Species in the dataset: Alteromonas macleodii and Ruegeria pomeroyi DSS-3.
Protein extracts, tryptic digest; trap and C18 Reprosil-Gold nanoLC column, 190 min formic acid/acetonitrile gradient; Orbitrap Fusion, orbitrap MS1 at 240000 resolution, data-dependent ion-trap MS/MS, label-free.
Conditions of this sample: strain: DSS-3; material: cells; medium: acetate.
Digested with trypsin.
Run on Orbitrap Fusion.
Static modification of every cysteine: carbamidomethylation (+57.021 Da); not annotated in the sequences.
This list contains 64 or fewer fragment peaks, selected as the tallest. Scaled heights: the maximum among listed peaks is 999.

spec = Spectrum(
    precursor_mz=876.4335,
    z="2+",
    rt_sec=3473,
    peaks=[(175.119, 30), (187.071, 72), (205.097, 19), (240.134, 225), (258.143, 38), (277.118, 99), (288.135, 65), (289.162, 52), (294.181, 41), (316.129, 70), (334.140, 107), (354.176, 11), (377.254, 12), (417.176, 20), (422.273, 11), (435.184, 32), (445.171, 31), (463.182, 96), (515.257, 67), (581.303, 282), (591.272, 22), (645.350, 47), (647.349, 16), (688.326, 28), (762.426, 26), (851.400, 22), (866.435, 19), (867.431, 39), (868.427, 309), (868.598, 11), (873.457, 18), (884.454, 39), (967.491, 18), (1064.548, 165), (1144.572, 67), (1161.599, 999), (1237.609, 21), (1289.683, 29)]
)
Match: EGFEKPPVPQQPENR
P(correct): 90%
Lower-ranked matches: n/a
Precursor error: -6.5 ppm
Matched intensity: 95%
Bond coverage: 10 of 14
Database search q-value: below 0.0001
Protein: Transporter, Tim44 family (SPO3886, Q5LLN6)
Residues: 30-44
Measured neutral mass: 1750.852 Da
Residues the ladder does not order: E1-G2, P9-Q11, P12-E13
Ions assigned:
175.119 y1
187.071 b2
205.097 internal-GF
240.134 internal-EK-18
258.143 internal-EK
277.118 internal-FE
289.162 y2
294.181 internal-PPV
316.129 b3-18
334.140 b3
354.176 internal-PQQ
422.273 internal-KPPV
435.184 a4
445.171 b4-18
463.182 b4
515.257 y4
581.303 y10^2+
591.272 b5
645.350 y11^2+
647.349 internal-PPVPQQ
688.326 b6
851.400 y7-17
866.435 b8-18
867.431 precursor-18^2+
868.427 y7
884.454 b8
967.491 y8
1064.548 y9
1144.572 y10-17
1161.599 y10
1237.609 b11
1289.683 y11